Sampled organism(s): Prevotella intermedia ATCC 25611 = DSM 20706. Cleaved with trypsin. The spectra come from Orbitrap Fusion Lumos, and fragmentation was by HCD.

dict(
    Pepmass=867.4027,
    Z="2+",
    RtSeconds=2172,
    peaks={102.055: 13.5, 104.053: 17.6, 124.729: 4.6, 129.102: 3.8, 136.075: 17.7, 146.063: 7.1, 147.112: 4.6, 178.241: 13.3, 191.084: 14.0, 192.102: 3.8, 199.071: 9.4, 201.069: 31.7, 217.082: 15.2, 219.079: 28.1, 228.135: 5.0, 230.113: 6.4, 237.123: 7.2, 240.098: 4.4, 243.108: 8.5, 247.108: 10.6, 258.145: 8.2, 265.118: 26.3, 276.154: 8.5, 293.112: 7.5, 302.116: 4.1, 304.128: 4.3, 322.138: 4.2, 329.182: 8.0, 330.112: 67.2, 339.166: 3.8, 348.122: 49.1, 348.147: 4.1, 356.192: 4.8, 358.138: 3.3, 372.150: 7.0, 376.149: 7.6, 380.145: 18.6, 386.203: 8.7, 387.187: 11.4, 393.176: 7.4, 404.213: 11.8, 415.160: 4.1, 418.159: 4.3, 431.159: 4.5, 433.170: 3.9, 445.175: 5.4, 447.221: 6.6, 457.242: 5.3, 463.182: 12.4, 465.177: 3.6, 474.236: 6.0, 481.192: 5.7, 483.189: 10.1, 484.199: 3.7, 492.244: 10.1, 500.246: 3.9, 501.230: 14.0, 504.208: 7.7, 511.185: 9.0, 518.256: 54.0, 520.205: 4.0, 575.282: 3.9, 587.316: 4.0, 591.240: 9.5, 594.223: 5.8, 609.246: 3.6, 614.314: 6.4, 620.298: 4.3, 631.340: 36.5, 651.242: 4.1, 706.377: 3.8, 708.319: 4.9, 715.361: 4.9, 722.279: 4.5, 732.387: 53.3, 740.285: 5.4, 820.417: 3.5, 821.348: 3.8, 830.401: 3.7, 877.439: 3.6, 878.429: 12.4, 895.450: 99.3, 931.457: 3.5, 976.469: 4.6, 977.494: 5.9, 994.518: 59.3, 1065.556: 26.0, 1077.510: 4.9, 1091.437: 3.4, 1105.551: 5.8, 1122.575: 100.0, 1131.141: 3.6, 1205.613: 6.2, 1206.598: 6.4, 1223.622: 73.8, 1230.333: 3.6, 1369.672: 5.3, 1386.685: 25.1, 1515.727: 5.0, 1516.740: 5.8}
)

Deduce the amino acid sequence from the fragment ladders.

The precursor's neutral mass is 1732.791 Da, given m/z 867.4027 and charge 2+.

For the y series, read from the C-terminus and start from water plus a proton (19.018):
y1 147.112: +128.094 = K
y2 276.154: +129.042 = E
y3 404.213: +128.059 = Q
y4 518.256: +114.043 = N
y5 631.340: +113.084 = L/I
y6 732.387: +101.047 = T
y7 895.450: +163.063 = Y
y8 994.518: +99.068 = V
y9 1065.556: +71.038 = A
y10 1122.575: +57.019 = G
y11 1223.622: +101.047 = T
y12 1386.685: +163.063 = Y
y13 1515.727: +129.042 = E
Beyond the last y ion, up to the whole peptide (MH+): 218.07 = a gap that may be A + M(+15.99), or M + S (this step gives no order)

In the b series, reading runs from the N-terminus and begins at a proton (1.007):
b2 219.079: +218.072 = a gap that may be A + M(+15.99), or M + S (this step gives no order)
b3 348.122: +129.043 = E
b4 511.185: +163.063 = Y
b? 740.285: +229.100 = a gap that may be Q + T (this step gives no order)

These singly charged ions give only part of the sequence: [gap 218.072]EYTGAVYTLNQEK. Any L could be I.

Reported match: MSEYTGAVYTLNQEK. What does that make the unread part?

218.072 Da is MS, whose residues add up to 218.073.
Peptide mass: 1732.798 Da (calculated).

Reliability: almost certain, 99%
Ion assignments:
| m/z | ion |
|---|---|
| 1122.58 | y10+ |
| 895.45 | y7+ |
| 1223.62 | y11+ |
| 330.11 | b3-H2O+ |
| 994.52 | y8+ |
| 518.26 | y4+ |
| 732.39 | y6+ |
| 348.12 | b3+ |
| 631.34 | y5+ |
| 201.07 | b2-H2O+ |
| 219.08 | b2+ |
| 265.12 | int. YT |
| 1065.56 | y9+ |
| 1386.69 | y12+ |
| 380.15 | int. SEY |
| 136.08 | imm Y |
| 104.05 | imm M |
| 217.08 | int. SE |
| 501.23 | y4-NH3+ |
| 191.08 | a2+ |
| 102.06 | imm E |
| 878.43 | y7-NH3+ |
| 404.21 | y3+ |
| 387.19 | y3-NH3+ |
| 247.11 | int. YT-H2O |
| 483.19 | a4+ |
| 492.24 | int. YTLN |
| 199.07 | int. SE-H2O |
| 511.19 | b4+ |
| 386.20 | y3-H2O+ |
| 276.15 | y2+ |
| 243.11 | int. NQ |
| 258.15 | y2-H2O+ |
| 329.18 | int. TLN |
| 293.11 | int. EY |
| 393.18 | int. YTGA |
| 237.12 | int. YT-CO |
| 372.15 | int. NQE |
| 614.31 | y5-NH3+ |
| 230.11 | int. TGA |
| 1206.60 | y11-NH3+ |
| 1205.61 | y11-H2O+ |
| 977.49 | y8-NH3+ |
| 1105.55 | y10-NH3+ |
| 1516.74 | y13+ M+1 |
| 594.22 | b5-H2O+ |
| 481.19 | int. SEYT |
| 740.29 | b7+ |
| 457.24 | int. TLNQ |
| 1369.67 | y12-NH3+ |
| 1515.73 | y13+ |
| 228.14 | int. LN |
| 715.36 | y6-NH3+ |
| 356.19 | int. LNQ |
| 147.11 | y1+ |
| 722.28 | b7-H2O+ |
| 304.13 | int. YTG-H2O |
| 322.14 | int. YTG |
| 651.24 | b6-H2O+ |
| 500.25 | y4-H2O+ |
| 129.10 | y1-H2O+ |
| 821.35 | b8-H2O+ |
| 877.44 | y7-H2O+ |